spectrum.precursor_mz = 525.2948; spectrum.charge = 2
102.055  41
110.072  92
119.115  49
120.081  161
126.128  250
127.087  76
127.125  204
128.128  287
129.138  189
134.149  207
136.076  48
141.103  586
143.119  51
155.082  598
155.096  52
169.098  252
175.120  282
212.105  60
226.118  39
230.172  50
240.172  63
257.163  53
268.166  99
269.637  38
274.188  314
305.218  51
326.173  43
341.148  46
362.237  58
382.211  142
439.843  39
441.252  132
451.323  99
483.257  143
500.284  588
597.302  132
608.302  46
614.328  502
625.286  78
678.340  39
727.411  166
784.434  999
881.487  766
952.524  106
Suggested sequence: PAPGINPEVR
Confidence: 99%
Formula: C46H76N14O14
Precursor error: +8.1 ppm
Share of listed intensity explained: 75%
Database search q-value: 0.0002
Protein: Methylcrotonoyl-CoA carboxylase subunit alpha, mitochondrial (Mccc1, Q99MR8)
Taxon: Mus musculus
Termini: one end was not made by the enzyme
Order not fixed by the main ion series: P7-E8
Peak assignments:
ion	m/z
imm E	102.055
int. PG-CO	127.087
a2	141.103
int. PG	155.082
b2	169.098
y1	175.120
int. NP	212.105
int. APG	226.118
y2-NH3	257.163
int. PGI	268.166
y2	274.188
int. PEV	326.173
int. NPE	341.148
int. PGIN	382.211
y8++	441.252
y4-NH3	483.257
y4	500.284
y5-NH3	597.302
int. PGINPE	608.302
y5	614.328
y6	727.411
y7	784.434
y8	881.487
y9	952.524

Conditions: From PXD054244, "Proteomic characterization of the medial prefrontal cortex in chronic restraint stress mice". The specimen is from Mus musculus. Conditions of this sample: material: medial prefrontal cortex. Digestion enzyme: trypsin. Run on Orbitrap Fusion Lumos.